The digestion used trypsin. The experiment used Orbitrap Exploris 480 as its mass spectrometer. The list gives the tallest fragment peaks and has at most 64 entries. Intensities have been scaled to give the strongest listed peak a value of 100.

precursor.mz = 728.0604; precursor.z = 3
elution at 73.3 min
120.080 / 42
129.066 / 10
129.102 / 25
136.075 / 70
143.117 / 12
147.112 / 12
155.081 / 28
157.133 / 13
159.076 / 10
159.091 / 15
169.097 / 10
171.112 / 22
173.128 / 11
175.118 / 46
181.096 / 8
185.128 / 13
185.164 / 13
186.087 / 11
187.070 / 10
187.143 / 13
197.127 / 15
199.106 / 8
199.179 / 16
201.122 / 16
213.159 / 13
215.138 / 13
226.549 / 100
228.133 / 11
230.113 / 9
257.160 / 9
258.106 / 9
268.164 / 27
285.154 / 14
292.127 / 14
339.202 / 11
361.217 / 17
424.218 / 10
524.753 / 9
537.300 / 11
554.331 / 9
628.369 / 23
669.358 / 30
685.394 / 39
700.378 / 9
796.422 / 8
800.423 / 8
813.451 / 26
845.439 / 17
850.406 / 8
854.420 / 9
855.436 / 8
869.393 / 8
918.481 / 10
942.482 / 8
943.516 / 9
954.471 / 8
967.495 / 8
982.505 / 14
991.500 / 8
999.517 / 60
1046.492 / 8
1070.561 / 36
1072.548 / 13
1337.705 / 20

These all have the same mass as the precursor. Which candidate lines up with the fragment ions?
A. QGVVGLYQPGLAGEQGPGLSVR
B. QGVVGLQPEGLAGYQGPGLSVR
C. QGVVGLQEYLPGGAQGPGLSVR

Answer: A
The counts of b and y ions that match are 13 for A, 8 for B and 8 for C.

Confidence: near certain, 99%
Identified fragments: {"immonium Y": 136.075, "b10": 999.517, "y1": 175.118, "y7": 685.394, "y11": 1070.561, "y14++": 669.358, "int(PG)": 155.081, "int(PGL)": 268.164, "y8": 813.451, "y6": 628.369, "int(GL)": 171.112, "y14": 1337.705, "y3": 361.217, "b8": 845.439, "int(LS)": 201.122, "b3": 285.154, "int(YQ)": 292.127, "int(LA)": 185.128, "int(LA-CO)": 157.133, "int(GL-CO)": 143.117, "b2": 186.087, "int(PGLA)": 339.202, "int(LS-CO)": 173.128, "b6-NH3": 537.300, "int(GE-CO)": 159.076, "b5-NH3": 424.218, "int(GE)": 187.070, "int(AG)": 129.066, "int(EQ)": 258.106, "int(EQ-CO)": 230.113, "b6": 554.331, "a3": 257.160, "y8-NH3": 796.422}